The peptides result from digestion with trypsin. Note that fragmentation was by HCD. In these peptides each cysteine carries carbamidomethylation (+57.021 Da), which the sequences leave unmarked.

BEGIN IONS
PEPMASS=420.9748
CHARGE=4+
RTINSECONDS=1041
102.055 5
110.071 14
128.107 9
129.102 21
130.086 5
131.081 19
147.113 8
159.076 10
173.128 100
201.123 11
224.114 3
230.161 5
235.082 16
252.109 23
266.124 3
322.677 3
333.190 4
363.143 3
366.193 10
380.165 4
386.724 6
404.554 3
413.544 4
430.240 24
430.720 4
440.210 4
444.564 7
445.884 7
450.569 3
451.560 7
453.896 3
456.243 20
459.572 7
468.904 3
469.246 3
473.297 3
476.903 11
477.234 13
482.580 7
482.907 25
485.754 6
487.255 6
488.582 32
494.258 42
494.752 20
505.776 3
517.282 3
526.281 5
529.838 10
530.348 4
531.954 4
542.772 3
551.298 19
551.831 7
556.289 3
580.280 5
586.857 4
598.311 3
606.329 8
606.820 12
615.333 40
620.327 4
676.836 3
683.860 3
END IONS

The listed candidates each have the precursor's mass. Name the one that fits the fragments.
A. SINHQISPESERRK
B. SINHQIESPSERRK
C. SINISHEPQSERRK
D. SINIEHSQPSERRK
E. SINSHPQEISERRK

B. Count of matched b and y ions: 10 for A, 12 for B, 7 for C, 8 for D and 7 for E.

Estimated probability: 99%
Fragment matches: immonium E (102.055), immonium H (110.071), y1-18 (129.102), y1-17 (130.086), y1 (147.113), a2 (173.128), b2 (201.123), internal NH-28 (224.114), y3^2+ (230.161), internal NH (252.109), internal HQ (266.124), internal NHQ (380.165), y6^2+ (386.724), y7^2+ (430.240), y11^3+ (456.243), y8-18^2+ (485.754), y12^3+ (494.258), y13^3+ (531.954), y9^2+ (551.298), b5 (580.280), y10-18^2+ (606.329), y10-17^2+ (606.820), y10^2+ (615.333), y11^2+ (683.860)